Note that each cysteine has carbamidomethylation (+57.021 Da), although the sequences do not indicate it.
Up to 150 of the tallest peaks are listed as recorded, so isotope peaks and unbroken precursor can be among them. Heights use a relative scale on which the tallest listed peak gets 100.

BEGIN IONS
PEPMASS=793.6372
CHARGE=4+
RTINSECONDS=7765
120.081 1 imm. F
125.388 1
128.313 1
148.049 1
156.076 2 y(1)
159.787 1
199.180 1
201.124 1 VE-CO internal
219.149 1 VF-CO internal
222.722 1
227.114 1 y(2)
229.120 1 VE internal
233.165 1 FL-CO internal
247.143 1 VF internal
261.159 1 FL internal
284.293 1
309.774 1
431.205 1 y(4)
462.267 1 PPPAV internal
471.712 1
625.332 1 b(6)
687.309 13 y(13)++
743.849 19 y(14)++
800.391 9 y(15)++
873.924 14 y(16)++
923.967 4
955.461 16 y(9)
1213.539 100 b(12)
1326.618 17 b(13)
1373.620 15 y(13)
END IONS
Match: YPPPAVESDAADIVFLIDSSEGVRPDGFAH
Estimated confidence: 90%
Molecular formula: C143H211N35O47
Mass error: +0.0 ppm
Intensity explained: 97%
Cleavages seen: 11 of 29
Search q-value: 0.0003
Cleavage: one end was not made by the enzyme
Order not fixed by the main ion series: Y1-V6, E7-D12, D18-E21, G22-D26, G27-F28

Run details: The biological material was derived from Homo sapiens. The sample: clinical group: ovarian cancer metastasis; extract: ECM enrichment, urea solubilization, trypsin digest. Peptides were produced with trypsin as the protease. The peptides were measured on Q Exactive.